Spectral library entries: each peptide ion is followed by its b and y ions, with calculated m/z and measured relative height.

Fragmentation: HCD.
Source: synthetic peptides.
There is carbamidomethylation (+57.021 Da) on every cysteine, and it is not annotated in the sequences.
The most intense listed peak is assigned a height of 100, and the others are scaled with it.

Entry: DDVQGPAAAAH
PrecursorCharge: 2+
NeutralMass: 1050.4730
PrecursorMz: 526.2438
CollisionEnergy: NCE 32
peakList:
  156.077: 37  # y1
  227.114: 28  # y2
  231.061: 47  # b2
  269.143: 8  # y6(2+)
  298.151: 23  # y3
  330.130: 28  # b3
  361.683: 4  # y8(2+)
  369.188: 18  # y4
  440.225: 8  # y5
  458.188: 2  # b4
  515.210: 6  # b5
  537.278: 35  # y6
  594.299: 100  # y7
  722.358: 12  # y8
  821.426: 2  # y9

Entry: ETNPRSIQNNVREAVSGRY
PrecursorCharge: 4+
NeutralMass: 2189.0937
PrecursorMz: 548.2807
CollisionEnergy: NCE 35
peakList:
  182.081: 21  # y1
  231.098: 2  # b2
  241.622: 2  # y4(2+)
  395.204: 6  # y3
  469.246: 5  # y8(2+)
  482.236: 26  # y4
  518.780: 11  # y9(2+)
  575.802: 17  # y10(2+)
  581.304: 8  # y5
  583.643: 8  # y15(3+)
  615.994: 100  # y16(3+)
  632.823: 49  # y11(2+)
  652.341: 7  # y6
  654.008: 54  # y17(3+)
  687.691: 18  # y18(3+)
  696.853: 34  # y12(2+)
  753.395: 4  # y13(2+)
  769.887: 12  # b13(2+)
  781.384: 7  # y7
  796.911: 10  # y14(2+)
  798.410: 2  # b7

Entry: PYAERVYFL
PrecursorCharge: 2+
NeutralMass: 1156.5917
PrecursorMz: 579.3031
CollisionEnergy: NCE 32
peakList:
  132.102: 7  # y1
  261.123: 18  # b2
  279.170: 13  # y2
  309.156: 5  # b5(2+)
  332.160: 3  # b3
  358.690: 8  # b6(2+)
  440.222: 12  # b7(2+)
  513.756: 4  # b8(2+)
  617.304: 7  # b5
  697.403: 7  # y5
  716.373: 12  # b6
  826.446: 14  # y6
  879.436: 28  # b7
  897.483: 100  # y7
  1026.504: 9  # b8
  1060.546: 91  # y8

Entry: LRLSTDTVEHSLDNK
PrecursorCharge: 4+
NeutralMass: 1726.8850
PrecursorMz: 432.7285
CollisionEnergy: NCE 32
peakList:
  147.113: 28  # y1
  235.658: 5  # b4(2+)
  261.156: 100  # y2
  270.192: 67  # b2
  286.182: 1  # b5(2+)
  343.695: 3  # b6(2+)
  348.177: 8  # y9(3+)
  357.182: 29  # y6(2+)
  376.183: 21  # y3
  383.277: 36  # b3
  394.219: 2  # b7(2+)
  421.704: 24  # y7(2+)
  449.213: 6  # y12(3+)
  470.309: 62  # b4
  471.238: 36  # y8(2+)
  489.267: 15  # y4
  521.762: 29  # y9(2+)
  538.941: 1  # y14(3+)
  571.356: 21  # b5
  576.299: 47  # y5
  579.275: 17  # y10(2+)
  629.799: 3  # y11(2+)
  686.383: 39  # b6
  713.358: 31  # y6
  787.431: 5  # b7
  842.400: 26  # y7
  941.469: 4  # y8

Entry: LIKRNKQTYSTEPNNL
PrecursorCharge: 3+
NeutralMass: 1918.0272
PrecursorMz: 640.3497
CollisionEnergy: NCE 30
peakList:
  132.102: 7  # y1
  227.175: 2  # b2
  246.145: 7  # y2
  457.241: 10  # y4
  573.343: 2  # b9(2+)
  616.859: 6  # b10(2+)
  667.383: 9  # b11(2+)
  731.904: 100  # b12(2+)
  780.431: 5  # b13(2+)
  837.452: 31  # b14(2+)
  894.474: 12  # b15(2+)
  1145.679: 2  # b9
  1462.801: 2  # b12

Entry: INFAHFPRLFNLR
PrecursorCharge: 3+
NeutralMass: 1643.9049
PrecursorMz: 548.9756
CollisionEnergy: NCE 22
peakList:
  228.134: 2  # b2
  531.814: 1  # y8(2+)
  548.806: 6  # b9(2+)
  549.314: 100  # y4
  600.343: 1  # y9(2+)
  635.862: 2  # y10(2+)
  709.396: 5  # y11(2+)
  766.418: 3  # y12(2+)

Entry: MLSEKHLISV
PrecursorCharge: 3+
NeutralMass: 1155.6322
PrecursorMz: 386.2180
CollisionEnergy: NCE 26
peakList:
  118.086: 49  # y1
  205.118: 100  # y2
  245.132: 29  # b2
  318.202: 5  # y3
  332.164: 1  # b3
  348.724: 3  # y6(2+)
  363.684: 5  # b6(2+)
  413.245: 4  # y7(2+)
  420.226: 14  # b7(2+)
  456.761: 65  # y8(2+)
  461.206: 2  # b4
  476.768: 7  # b8(2+)
  513.303: 55  # y9(2+)
  520.284: 14  # b9(2+)
  568.345: 6  # y5
  589.301: 4  # b5
  696.440: 8  # y6
  726.360: 9  # b6
  825.483: 7  # y7
  839.444: 21  # b7
  912.515: 10  # y8

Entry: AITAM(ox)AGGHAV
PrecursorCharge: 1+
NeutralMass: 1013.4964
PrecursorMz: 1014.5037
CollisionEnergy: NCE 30
peakList:
  286.176: 11  # b3
  326.182: 100  # y3
  383.204: 41  # y4
  440.225: 90  # y5
  504.249: 11  # b5
  511.262: 74  # y6
  575.286: 13  # b6
  658.298: 32  # y7
  689.329: 12  # b8
  729.335: 16  # y8
  826.388: 97  # b9
  830.383: 32  # y9
  897.425: 58  # b10

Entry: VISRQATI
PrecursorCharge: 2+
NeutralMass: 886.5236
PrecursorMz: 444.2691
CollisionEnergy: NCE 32
peakList:
  132.102: 10  # y1
  213.160: 9  # b2
  233.150: 7  # y2
  456.293: 3  # b4
  584.352: 5  # b5
  588.346: 2  # y5
  655.389: 13  # b6
  675.378: 100  # y6
  756.436: 12  # b7
  788.462: 22  # y7

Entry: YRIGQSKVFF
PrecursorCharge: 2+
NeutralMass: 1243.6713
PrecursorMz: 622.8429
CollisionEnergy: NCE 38
peakList:
  166.086: 24  # y1
  313.155: 50  # y2
  320.172: 22  # b2
  417.235: 5  # b7(2+)
  433.256: 10  # b3
  466.769: 88  # b8(2+)
  490.277: 13  # b4
  540.303: 11  # b9(2+)
  618.336: 52  # b5
  705.368: 57  # b6
  833.463: 100  # b7
  932.531: 23  # b8

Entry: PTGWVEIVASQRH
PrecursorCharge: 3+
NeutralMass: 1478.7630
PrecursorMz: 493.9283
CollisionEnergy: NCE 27
peakList:
  156.077: 9  # y1
  199.108: 12  # b2
  264.138: 6  # y4(2+)
  299.656: 20  # y5(2+)
  312.178: 4  # y2
  349.191: 17  # y6(2+)
  440.236: 7  # y3
  442.208: 9  # b4
  519.788: 10  # y9(2+)
  527.268: 45  # y4
  541.277: 18  # b5
  598.306: 100  # y5
  641.339: 32  # y11(2+)
  662.854: 6  # b12(2+)
  670.320: 64  # b6
  691.862: 31  # y12(2+)
  697.374: 53  # y6
  783.404: 45  # b7
  810.458: 12  # y7
  882.472: 5  # b8
  939.501: 17  # y8

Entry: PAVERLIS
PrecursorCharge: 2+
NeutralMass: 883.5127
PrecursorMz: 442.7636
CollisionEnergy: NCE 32
peakList:
  106.050: 4  # y1
  169.097: 31  # b2
  219.134: 2  # y2
  268.166: 3  # b3
  277.158: 12  # b5(2+)
  333.700: 13  # b6(2+)
  390.242: 4  # b7(2+)
  488.319: 7  # y4
  553.309: 6  # b5
  617.362: 21  # y5
  666.393: 10  # b6
  716.430: 73  # y6
  779.477: 2  # b7
  787.467: 100  # y7

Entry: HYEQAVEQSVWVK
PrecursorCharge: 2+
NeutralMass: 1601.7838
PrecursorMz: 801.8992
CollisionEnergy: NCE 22
peakList:
  147.113: 23  # y1
  246.181: 29  # y2
  301.130: 100  # b2
  430.172: 21  # b3
  432.261: 40  # y3
  531.329: 6  # y4
  558.231: 17  # b4
  586.273: 8  # b10(2+)
  618.361: 11  # y5
  629.268: 23  # b5
  679.312: 31  # b11(2+)
  728.336: 35  # b6
  728.846: 17  # b12(2+)
  733.370: 14  # y12(2+)
  746.420: 21  # y6
  857.379: 15  # b7
  875.462: 35  # y7
  974.531: 20  # y8
  985.437: 11  # b8
  1045.568: 26  # y9
  1072.469: 16  # b9
  1171.538: 36  # b10
  1173.626: 22  # y10
  1302.669: 95  # y11
  1357.617: 27  # b11
  1456.686: 16  # b12
  1465.732: 34  # y12

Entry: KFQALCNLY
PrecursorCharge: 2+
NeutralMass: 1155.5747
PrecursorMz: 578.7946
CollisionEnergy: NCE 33
peakList:
  182.081: 95  # y1
  276.171: 11  # b2
  294.679: 10  # b5(2+)
  295.165: 19  # y2
  374.694: 6  # b6(2+)
  404.229: 26  # b3
  409.208: 3  # y3
  431.716: 2  # b7(2+)
  475.266: 49  # b4
  488.258: 15  # b8(2+)
  569.239: 3  # y4
  588.350: 86  # b5
  682.323: 1  # y5
  748.381: 40  # b6
  862.424: 100  # b7
  975.508: 22  # b8